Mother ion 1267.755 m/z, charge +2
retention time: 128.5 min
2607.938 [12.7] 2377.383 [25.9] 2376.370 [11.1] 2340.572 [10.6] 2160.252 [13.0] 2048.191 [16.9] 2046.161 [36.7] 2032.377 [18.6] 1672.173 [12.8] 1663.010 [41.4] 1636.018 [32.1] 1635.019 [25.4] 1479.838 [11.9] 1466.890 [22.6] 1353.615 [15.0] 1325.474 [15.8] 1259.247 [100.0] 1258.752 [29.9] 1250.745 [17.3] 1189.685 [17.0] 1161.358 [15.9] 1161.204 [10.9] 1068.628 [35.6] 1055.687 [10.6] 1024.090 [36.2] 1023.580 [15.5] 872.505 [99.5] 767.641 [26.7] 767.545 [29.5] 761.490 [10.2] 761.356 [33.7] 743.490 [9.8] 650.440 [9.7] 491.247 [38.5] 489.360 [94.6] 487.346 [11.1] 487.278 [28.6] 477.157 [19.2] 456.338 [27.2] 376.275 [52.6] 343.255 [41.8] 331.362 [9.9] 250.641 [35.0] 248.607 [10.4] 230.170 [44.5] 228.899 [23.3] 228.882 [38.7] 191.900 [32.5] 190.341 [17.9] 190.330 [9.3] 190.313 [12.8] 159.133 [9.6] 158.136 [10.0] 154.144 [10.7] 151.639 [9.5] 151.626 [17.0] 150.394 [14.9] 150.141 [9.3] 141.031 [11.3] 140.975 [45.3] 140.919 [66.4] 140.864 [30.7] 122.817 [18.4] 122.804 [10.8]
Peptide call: [TMT6plex]-LILSSGVRPNSLPVPGNDLK[TMT6plex]
Probability: 90%
Other candidates: n/a
Modifications: a TMT 6/10/11-plex tag on the N-terminus and a TMT 6/10/11-plex tag on K20
Molecular formula: C108[13C]8H198N28[15N]2O32
Monoisotopic mass: 2533.4998 Da
Backbone bonds with an ion: 8 of 19
Neutral mass: 2533.495 Da
Stretches of unproven order: L3-S5, G6-R8, P9-L12, P13-V14, P15-D18
Peaks accounted for: 376.275 is y(1) | 489.360 is y(2) | 872.505 is y(6) | 1068.628 is y(8) | 1479.838 is y(12) | 343.255 is b(1) | 456.338 is b(2) | 743.490 is b(5) | 1055.687 is b(8) | 1466.890 is b(12) | 1663.010 is b(14) | 2046.161 is b(18) | 1023.580 is b(18)(2+) | 1635.019 is a(14) | 1258.752 is precursor-H2O(2+) | 1259.247 is precursor-NH3(2+) | 230.170 is whole tag | 1024.090 is b(18)(2+)+i | 1636.018 is a(14)+i

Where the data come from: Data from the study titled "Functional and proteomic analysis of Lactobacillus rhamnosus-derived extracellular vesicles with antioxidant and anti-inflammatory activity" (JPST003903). The sample was taken from Lacticaseibacillus rhamnosus. Protein digestion was performed with trypsin. Fragment ions were generated by HCD.